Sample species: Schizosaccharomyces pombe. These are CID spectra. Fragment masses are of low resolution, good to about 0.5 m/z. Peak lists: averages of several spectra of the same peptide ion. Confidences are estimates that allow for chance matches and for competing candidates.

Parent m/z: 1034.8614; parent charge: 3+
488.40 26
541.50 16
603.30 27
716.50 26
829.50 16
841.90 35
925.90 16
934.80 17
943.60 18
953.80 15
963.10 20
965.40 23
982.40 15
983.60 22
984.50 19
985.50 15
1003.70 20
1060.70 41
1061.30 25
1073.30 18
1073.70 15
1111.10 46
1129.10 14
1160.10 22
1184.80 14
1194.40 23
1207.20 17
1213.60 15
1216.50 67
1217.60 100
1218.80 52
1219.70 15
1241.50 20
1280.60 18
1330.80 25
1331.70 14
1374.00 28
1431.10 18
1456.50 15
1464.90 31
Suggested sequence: ELSITKPLTPDNIC[+57.0215]M[+15.9949]GVGSDEIIDSLIR, probability 99%
PTMs: carbamidomethylation on C14 and oxidation on M15 | Molecular formula: C132H224N34O47S2 | Calculated monoisotopic mass: 3101.5625 Da | Backbone bonds with an ion: 14 of 27 | Stretches of unproven order: E1-L2, S3-I4, P7-L8, P10-V17, G18-S19, S25-I27
Fragment assignments: 488.40 y4 | 603.30 y5 | 716.50 y6 | 829.50 y7 | 943.60 b17^2 | 963.10 b18-H2O^2 | 983.60 b9 | 1060.70 y19^2 | 1073.30 b20^2 | 1073.70 y9 | 1111.10 y20^2 | 1194.40 b22^2 | 1207.20 y22-H2O^2 | 1216.50 y22^2 | 1217.60 y11 | 1280.60 y23^2 | 1330.80 y24^2 | 1431.10 y26^2 | 1464.90 b27^2